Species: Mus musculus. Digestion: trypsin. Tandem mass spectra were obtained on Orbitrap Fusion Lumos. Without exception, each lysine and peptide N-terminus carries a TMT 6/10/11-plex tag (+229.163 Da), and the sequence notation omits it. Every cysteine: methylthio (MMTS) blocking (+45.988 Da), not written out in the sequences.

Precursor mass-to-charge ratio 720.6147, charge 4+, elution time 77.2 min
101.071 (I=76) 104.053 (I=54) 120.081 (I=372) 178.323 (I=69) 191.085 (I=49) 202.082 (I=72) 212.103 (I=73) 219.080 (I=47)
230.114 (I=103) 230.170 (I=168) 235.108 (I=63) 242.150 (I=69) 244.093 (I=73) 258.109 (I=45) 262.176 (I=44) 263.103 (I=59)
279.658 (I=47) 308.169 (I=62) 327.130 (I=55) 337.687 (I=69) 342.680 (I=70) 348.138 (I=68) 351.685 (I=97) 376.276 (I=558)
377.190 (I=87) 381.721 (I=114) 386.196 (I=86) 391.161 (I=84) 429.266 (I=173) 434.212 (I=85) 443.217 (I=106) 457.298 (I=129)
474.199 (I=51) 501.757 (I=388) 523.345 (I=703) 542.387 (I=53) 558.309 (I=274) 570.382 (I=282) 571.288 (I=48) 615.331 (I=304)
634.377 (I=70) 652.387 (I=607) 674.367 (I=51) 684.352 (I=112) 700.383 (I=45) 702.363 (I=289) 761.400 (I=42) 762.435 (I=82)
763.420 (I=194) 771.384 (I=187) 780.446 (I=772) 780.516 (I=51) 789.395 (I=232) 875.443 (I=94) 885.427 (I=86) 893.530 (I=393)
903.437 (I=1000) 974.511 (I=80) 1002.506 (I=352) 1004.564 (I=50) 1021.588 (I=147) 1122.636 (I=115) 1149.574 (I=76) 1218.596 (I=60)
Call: AGAEGSSNVFSMFDQTQIQEFK
Certainty: confident
Elemental formula: C121[13C]8H197N29[15N]2O41S
Calculated mass: 2878.4213 Da
Precursor mass error: +2.9 ppm
Share of listed intensity explained: 82%
Cleavages seen: 15 of 21
Source protein: Myosin regulatory light chain 11 (Myl11, P97457)
Order taken from the database: A1-A3, S11-Q15
Identified fragments:
101.071 (I=76)[immonium Q] 104.053 (I=54)[immonium M] 120.081 (I=372)[immonium F] 178.323 (I=69)[?] 191.085 (I=49)[int. SM-CO] 202.082 (I=72)[int. SN] 212.103 (I=73)[int. QT-H2O] 219.080 (I=47)[int. SM]
230.114 (I=103)[int. QT] 230.170 (I=168)[intact tag] 235.108 (I=63)[int. FS] 242.150 (I=69)[int. QI] 244.093 (I=73)[int. DQ] 258.109 (I=45)[int. QE] 262.176 (I=44)[y2++] 263.103 (I=59)[int. FD]
279.658 (I=47)[?] 308.169 (I=62)[?] 327.130 (I=55)[?] 337.687 (I=69)[?] 342.680 (I=70)[?] 348.138 (I=68)[?] 351.685 (I=97)[?] 376.276 (I=558)[y1]
377.190 (I=87)[?] 381.721 (I=114)[y4-H2O++] 386.196 (I=86)[?] 391.161 (I=84)[int. FDQ] 429.266 (I=173)[b3] 434.212 (I=85)[?] 443.217 (I=106)[?] 457.298 (I=129)[?]
474.199 (I=51)[?] 501.757 (I=388)[?] 523.345 (I=703)[y2] 542.387 (I=53)[?] 558.309 (I=274)[b4] 570.382 (I=282)[?] 571.288 (I=48)[?] 615.331 (I=304)[b5]
634.377 (I=70)[y3-H2O] 652.387 (I=607)[y3] 674.367 (I=51)[a6] 684.352 (I=112)[b6-H2O] 700.383 (I=45)[?] 702.363 (I=289)[b6] 761.400 (I=42)[a7] 762.435 (I=82)[y4-H2O]
763.420 (I=194)[y4-NH3] 771.384 (I=187)[b7-H2O] 780.446 (I=772)[y4] 780.516 (I=51)[?] 789.395 (I=232)[b7] 875.443 (I=94)[a8] 885.427 (I=86)[b8-H2O] 893.530 (I=393)[y5]
903.437 (I=1000)[b8] 974.511 (I=80)[a9] 1002.506 (I=352)[b9] 1004.564 (I=50)[y6-NH3] 1021.588 (I=147)[y6] 1122.636 (I=115)[y7] 1149.574 (I=76)[b10] 1218.596 (I=60)[b11-H2O]